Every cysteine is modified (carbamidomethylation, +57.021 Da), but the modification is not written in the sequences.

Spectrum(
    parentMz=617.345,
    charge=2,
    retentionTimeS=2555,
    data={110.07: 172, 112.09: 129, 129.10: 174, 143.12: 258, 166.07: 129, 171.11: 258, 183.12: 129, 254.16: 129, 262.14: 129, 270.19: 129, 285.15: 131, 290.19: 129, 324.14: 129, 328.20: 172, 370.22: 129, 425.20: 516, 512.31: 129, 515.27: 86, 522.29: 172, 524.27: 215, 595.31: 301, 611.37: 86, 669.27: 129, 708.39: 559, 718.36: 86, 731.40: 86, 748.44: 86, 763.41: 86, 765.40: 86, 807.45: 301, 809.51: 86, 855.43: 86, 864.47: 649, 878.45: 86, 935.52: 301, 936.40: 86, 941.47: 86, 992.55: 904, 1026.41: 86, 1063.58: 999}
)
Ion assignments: 262.14 (y2), 425.20 (y3), 524.27 (y4), 595.31 (y5), 708.39 (y6), 807.45 (y7), 864.47 (y8), 935.52 (y9), 992.55 (y10), 1063.58 (y11), 171.11 (b2), 370.22 (b5), 129.10 (y1-H2O), 143.12 (a2)
Call: AVAGAGVLAVYDK (confidence 0.99)
Molecular formula: C56H92N14O17
Calculated monoisotopic mass: 1232.6765 Da
Matched intensity: 66%
Bond coverage: 10 of 12
Order taken from the database: A1-V2, D12-K13

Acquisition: Embryos from imbibed half-grains were extracted in 8 M urea, digested with Lys-C and trypsin, and SDB-XC desalted. Phosphopeptides were enriched by HAMMOC titania tips and analysed by LC-MS/MS on a TripleTOF 5600. Recorded for this sample: organism: Hordeum vulgare; strain: Golden Promise; material: embryo; extract: phosphopeptide enrichment (HAMMOC, titania). The proteins underwent trypsin digestion. The measurements were made on TripleTOF 5600.